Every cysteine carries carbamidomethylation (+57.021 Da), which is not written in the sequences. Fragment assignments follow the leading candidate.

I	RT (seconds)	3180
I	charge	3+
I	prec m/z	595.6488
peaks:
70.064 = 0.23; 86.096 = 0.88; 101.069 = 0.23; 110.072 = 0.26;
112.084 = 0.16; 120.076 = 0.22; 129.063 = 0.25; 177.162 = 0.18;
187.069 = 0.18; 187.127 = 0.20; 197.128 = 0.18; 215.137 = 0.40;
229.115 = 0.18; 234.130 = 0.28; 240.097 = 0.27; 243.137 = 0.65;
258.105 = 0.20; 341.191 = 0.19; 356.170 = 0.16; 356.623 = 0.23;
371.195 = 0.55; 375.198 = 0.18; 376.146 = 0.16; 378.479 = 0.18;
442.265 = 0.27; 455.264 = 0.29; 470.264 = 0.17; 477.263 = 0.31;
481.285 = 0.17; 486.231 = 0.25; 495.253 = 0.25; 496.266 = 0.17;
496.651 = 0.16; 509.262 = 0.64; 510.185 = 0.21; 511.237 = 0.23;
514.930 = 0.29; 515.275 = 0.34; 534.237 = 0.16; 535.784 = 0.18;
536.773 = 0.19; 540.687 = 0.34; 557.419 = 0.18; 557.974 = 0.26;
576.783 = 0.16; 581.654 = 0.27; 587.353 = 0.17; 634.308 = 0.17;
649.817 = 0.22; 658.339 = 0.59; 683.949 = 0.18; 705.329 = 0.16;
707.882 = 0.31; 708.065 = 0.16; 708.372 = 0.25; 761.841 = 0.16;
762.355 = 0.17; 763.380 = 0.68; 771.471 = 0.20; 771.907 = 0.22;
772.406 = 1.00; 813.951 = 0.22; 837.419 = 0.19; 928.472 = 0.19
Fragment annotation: no ion series assigned
Proposed peptide: no confident match
Neutral mass: 1783.925 Da

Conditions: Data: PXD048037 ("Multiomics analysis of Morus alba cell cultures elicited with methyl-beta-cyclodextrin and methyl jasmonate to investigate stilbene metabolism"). Sample organism: Morus alba. The sample: material: suspension culture cells; extract: total protein, phenol extraction, tryptic digest. Enzyme used for proteolysis: trypsin. Spectra were recorded on 6550 iFunnel Q-TOF LC/MS using CID fragmentation.